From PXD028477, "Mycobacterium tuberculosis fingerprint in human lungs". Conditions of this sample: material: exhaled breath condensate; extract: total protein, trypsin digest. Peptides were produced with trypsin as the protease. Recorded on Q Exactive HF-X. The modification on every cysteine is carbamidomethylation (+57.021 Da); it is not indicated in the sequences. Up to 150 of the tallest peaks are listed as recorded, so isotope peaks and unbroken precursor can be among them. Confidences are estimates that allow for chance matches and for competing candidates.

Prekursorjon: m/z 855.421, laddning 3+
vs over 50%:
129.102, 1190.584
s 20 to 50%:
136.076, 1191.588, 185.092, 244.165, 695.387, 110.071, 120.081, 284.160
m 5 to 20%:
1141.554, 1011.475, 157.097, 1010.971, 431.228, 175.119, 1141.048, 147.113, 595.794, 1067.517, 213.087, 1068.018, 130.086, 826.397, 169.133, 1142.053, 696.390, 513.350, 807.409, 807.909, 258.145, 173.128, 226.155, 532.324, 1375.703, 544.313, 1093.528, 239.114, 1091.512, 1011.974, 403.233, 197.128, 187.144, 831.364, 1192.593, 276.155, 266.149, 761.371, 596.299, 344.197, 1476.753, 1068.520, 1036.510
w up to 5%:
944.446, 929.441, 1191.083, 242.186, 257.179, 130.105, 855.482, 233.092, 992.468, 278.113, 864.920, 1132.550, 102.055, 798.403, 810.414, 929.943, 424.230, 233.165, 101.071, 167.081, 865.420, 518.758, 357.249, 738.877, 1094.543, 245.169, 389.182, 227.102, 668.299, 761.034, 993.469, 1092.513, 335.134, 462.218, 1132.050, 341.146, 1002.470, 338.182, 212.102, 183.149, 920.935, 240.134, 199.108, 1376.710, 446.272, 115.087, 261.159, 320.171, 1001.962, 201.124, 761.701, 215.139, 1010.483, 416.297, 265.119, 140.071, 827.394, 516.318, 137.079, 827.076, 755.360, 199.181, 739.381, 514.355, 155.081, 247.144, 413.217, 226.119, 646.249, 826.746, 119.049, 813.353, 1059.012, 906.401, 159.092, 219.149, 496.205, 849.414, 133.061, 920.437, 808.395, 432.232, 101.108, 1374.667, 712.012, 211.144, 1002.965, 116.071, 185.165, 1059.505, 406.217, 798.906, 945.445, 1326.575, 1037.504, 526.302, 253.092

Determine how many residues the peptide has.
The peptide has 22 residues.

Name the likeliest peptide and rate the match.
SPVFLYEDHTGKPGPEDYPLFR (high)

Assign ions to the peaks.
m/z 175.119: y1
m/z 532.324: y4
m/z 695.387: y5
m/z 810.414: y6
m/z 1036.510: y8
m/z 518.758: y8^2
m/z 1093.528: y9
m/z 1190.584: y10
m/z 595.794: y10^2
m/z 1375.703: y12
m/z 1476.753: y13
m/z 738.877: y13^2
m/z 807.409: y14^2
m/z 864.920: y15^2
m/z 929.441: y16^2
m/z 1010.971: y17^2
m/z 1067.517: y18^2
m/z 1141.048: y19^2
m/z 761.034: y19^3
m/z 185.092: b2
m/z 284.160: b3
m/z 431.228: b4
m/z 544.313: b5
m/z 1374.667: b12
m/z 798.403: y14-H2O^2
m/z 920.437: y16-H2O^2
m/z 920.935: y16-NH3^2
m/z 1001.962: y17-H2O^2
m/z 1132.050: y19-H2O^2
m/z 167.081: b2-H2O
m/z 266.149: b3-H2O
m/z 413.217: b4-H2O
m/z 526.302: b5-H2O
m/z 157.097: a2
m/z 403.233: a4
m/z 516.318: a5
m/z 849.414: p-H2O^3
m/z 155.081: internal PG
m/z 169.133: internal PV-CO
m/z 183.149: internal PL-CO
m/z 197.128: internal PV
m/z 199.108: internal PE-CO
m/z 211.144: internal PL
m/z 219.149: internal VF-CO
m/z 226.155: internal KP
m/z 227.102: internal PE
m/z 233.165: internal FL-CO
m/z 239.114: internal HT
m/z 247.144: internal VF
m/z 253.092: internal DH
m/z 261.159: internal FL
m/z 344.197: internal PVF
m/z 424.230: internal HTGK
m/z 496.205: internal PGPED
m/z 101.108: immonium K
m/z 102.055: immonium E
m/z 110.071: immonium H
m/z 120.081: immonium F
m/z 136.076: immonium Y
m/z 137.079: immonium Y iso1
m/z 432.232: b4 iso1
m/z 596.299: y10^2 iso1
m/z 696.390: y5 iso1
m/z 739.381: y13^2 iso1
m/z 761.371: y19^3 iso1
m/z 761.701: y19^3 iso2
m/z 798.906: y14-H2O^2 iso1
m/z 807.909: y14^2 iso1
m/z 865.420: y15^2 iso1
m/z 929.943: y16^2 iso1
m/z 1002.470: y17-H2O^2 iso1
m/z 1002.965: y17-H2O^2 iso2
m/z 1011.475: y17^2 iso1
m/z 1011.974: y17^2 iso2
m/z 1068.018: y18^2 iso1
m/z 1068.520: y18^2 iso2
m/z 1132.550: y19-H2O^2 iso1
m/z 1141.554: y19^2 iso1
m/z 1142.053: y19^2 iso2
m/z 1191.588: y10 iso1
m/z 1192.593: y10 iso2
m/z 1376.710: y12 iso1